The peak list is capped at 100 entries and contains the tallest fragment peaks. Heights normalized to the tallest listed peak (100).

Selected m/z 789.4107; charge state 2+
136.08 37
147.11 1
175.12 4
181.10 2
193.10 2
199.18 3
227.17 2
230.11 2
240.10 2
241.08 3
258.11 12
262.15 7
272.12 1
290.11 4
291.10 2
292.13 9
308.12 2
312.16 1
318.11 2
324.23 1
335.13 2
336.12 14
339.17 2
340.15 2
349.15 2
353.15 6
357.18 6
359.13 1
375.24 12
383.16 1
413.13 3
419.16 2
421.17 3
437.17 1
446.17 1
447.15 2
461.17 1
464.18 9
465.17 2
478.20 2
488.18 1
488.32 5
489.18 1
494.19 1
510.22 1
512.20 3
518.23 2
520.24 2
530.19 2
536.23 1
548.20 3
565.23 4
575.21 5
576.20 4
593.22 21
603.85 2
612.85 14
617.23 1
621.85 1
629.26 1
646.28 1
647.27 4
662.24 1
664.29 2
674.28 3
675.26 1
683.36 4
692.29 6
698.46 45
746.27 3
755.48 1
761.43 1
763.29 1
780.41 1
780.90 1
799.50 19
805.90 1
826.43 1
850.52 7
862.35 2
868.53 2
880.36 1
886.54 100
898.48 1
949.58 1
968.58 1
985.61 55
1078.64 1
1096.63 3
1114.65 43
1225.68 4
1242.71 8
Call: DGYQEVSTPIILSR
Match confidence: very high
Elemental formula: C69H112N18O24
Calculated mass: 1576.8097 Da
Matched intensity: 84%
Bonds covered: 10 of 13
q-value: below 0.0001
Organism: Enterocloster citroniae
Neutral mass: 1576.807 Da
What each peak is: 175.12: y1, 262.15: y2, 375.24: y3, 488.32: y4, 698.46: y6, 799.50: y7, 886.54: y8, 985.61: y9, 1114.65: y10, 1242.71: y11, 621.85: y11++, 336.12: b3, 464.18: b4, 593.22: b5, 692.29: b6, 868.53: y8-H2O, 968.58: y9-NH3, 1096.63: y10-H2O, 1225.68: y11-NH3, 612.85: y11-H2O++, 318.11: b3-H2O, 446.17: b4-H2O, 447.15: b4-NH3, 575.21: b5-H2O, 674.28: b6-H2O, 675.26: b6-NH3, 862.35: b8-H2O, 308.12: a3, 565.23: a5, 664.29: a6, 780.41: precursor-H2O++, 780.90: precursor-NH3++, 199.18: internal II-CO, 227.17: internal II, 230.11: internal QE-CO, 240.10: internal QE-H2O, 258.11: internal QE, 292.13: internal YQ, 324.23: internal PII, 339.17: internal QEV-H2O, 349.15: internal GYQ, 357.18: internal QEV, 421.17: internal YQE, 478.20: internal GYQE, 520.24: internal YQEV, 136.08: Imm-Y

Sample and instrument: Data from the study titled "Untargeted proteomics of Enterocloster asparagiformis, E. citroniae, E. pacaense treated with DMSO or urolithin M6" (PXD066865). The digestion used trypsin. The instrument was Orbitrap Fusion.